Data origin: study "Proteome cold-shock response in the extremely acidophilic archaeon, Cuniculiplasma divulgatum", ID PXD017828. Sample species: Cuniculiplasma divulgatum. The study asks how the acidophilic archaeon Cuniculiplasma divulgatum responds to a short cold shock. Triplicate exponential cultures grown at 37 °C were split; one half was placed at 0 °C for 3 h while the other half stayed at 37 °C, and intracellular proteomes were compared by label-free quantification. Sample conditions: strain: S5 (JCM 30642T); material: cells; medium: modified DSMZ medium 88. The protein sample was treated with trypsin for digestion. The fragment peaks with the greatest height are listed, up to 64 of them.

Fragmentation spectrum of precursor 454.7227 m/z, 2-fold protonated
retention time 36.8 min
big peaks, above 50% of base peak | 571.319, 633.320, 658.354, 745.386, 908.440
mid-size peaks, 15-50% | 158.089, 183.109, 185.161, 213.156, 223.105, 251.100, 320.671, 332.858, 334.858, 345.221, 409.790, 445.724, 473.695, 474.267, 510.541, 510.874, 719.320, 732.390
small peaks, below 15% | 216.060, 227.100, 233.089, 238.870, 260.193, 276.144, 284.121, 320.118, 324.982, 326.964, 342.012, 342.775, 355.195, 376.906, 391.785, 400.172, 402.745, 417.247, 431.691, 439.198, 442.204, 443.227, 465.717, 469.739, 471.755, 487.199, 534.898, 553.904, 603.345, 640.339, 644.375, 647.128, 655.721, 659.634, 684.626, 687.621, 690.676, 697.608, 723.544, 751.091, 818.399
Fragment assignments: 345.221: y3+ | 474.267: y4+ | 571.319: y5+ | 658.354: y6+ | 745.386: y7+ | 251.100: b2+ | 158.089: y1-NH3+ | 640.339: y6-H2O+ | 320.671: y6-H2O++ | 233.089: b2-H2O+ | 320.118: b3-H2O+ | 223.105: a2+ | 445.724: precursor-H2O++
Top hit: YSSPEGIR
Match confidence: probable, 90%
Modifications: none
Elemental formula: C39H61N11O14
Matched intensity: 37%
Backbone bonds with an ion: 5 of 7
Neutral mass: 907.431 Da